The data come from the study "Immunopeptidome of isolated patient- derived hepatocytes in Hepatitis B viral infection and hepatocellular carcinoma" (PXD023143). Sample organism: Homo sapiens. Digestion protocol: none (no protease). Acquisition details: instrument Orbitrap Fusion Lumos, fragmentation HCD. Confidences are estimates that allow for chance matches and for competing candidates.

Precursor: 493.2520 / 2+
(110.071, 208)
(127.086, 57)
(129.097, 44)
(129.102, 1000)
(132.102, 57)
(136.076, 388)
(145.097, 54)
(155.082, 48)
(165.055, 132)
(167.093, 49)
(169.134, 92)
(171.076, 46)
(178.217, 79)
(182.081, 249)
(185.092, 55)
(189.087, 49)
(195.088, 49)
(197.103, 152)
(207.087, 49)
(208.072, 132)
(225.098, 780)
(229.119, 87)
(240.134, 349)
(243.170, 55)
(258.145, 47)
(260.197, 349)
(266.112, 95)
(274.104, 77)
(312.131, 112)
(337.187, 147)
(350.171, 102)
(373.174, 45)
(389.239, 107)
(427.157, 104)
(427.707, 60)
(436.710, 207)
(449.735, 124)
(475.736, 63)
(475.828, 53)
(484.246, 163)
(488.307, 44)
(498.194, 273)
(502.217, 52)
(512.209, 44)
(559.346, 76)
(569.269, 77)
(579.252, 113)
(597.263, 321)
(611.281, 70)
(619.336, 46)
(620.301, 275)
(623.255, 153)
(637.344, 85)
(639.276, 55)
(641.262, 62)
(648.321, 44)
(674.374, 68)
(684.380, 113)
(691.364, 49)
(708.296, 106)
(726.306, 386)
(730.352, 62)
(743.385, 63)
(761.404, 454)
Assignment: SHSDAVEKL
Probability correct: 0.99
PTMs: none
Chemical formula: C41H68N12O16
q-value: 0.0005
Protein match: Stonin-2 (STON2, Q8WXE9)
Protein positions: 377-385
Protein's organism: Homo sapiens
Measured neutral mass: 984.489 Da
Fragment matches: 132.102 is y1; 260.197 is y2; 389.239 is y3; 488.307 is y4; 559.346 is y5; 674.374 is y6; 761.404 is y7; 449.735 is y8++; 225.098 is b2; 312.131 is b3; 427.157 is b4; 498.194 is b5; 597.263 is b6; 726.306 is b7; 427.707 is b8++; 243.170 is y2-NH3; 207.087 is b2-H2O; 579.252 is b6-H2O; 708.296 is b7-H2O; 197.103 is a2; 569.269 is a6; 484.246 is parent-H2O++; 229.119 is internal-VE; 240.134 is internal-EK-H2O; 258.145 is internal-EK; 274.104 is internal-SDA; 373.174 is internal-SDAV; 110.071 is imm H